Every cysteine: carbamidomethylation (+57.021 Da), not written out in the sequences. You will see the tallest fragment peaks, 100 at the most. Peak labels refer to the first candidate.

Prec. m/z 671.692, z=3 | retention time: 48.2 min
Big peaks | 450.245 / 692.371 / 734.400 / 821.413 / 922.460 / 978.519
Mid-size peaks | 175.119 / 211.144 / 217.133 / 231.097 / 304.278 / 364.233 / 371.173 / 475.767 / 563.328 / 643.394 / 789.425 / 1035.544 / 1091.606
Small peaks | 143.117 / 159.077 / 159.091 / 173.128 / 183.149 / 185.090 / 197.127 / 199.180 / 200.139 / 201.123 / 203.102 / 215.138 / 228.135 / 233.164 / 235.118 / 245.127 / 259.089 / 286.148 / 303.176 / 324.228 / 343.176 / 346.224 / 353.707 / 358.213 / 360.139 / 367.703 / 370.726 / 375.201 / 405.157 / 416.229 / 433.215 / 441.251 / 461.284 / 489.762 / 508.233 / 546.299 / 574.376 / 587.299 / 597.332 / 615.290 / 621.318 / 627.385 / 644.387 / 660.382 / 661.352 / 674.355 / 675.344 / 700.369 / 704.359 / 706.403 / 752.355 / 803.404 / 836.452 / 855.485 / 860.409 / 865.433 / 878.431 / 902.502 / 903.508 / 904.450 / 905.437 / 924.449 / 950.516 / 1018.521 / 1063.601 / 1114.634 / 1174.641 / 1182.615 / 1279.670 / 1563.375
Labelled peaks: 175.119 y1, 303.176 y2, 450.245 y3, 563.328 y4, 692.371 y5, 821.413 y6, 922.460 y7, 1035.544 y8, 1182.615 y9, 1279.670 y10, 364.233 b3, 461.284 b4, 574.376 b5, 734.400 b6, 367.703 b6 2+, 416.229 b7 2+, 978.519 b8, 489.762 b8 2+, 1091.606 b9, 546.299 b9 2+, 661.352 b11 2+, 286.148 y2-NH3, 433.215 y3-NH3, 674.355 y5-H2O, 675.344 y5-NH3, 803.404 y6-H2O, 904.450 y7-H2O, 905.437 y7-NH3, 1018.521 y8-NH3, 346.224 b3-H2O, 1174.641 b10-H2O, 199.180 a2, 706.403 a6, 183.149 internal PL-CO, 197.127 internal IT-H2O, 203.102 internal TE-CO, 211.144 internal PL, 215.138 internal IT, 217.133 internal PF-CO, 231.097 internal TE, 235.118 internal HP, 245.127 internal PF, 358.213 internal PFI, 360.139 internal TEE, 371.173 internal PLC, 405.157 internal CPF, 508.233 internal HPLC, 615.290 internal PLCPF
Peptide call: LLHPLCPFITEELFQR
How sure: 99%
Molecular formula: C94H145N23O24S; Theoretical neutral mass: 2012.0554 Da; Intensity explained: 78%; Organism: Toxoplasma gondii

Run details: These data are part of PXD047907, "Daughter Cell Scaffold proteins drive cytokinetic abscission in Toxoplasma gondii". The sample derives from Toxoplasma gondii GT1. Sample details: material: tachyzoites. Protein cleavage by trypsin. Recorded on Q Exactive.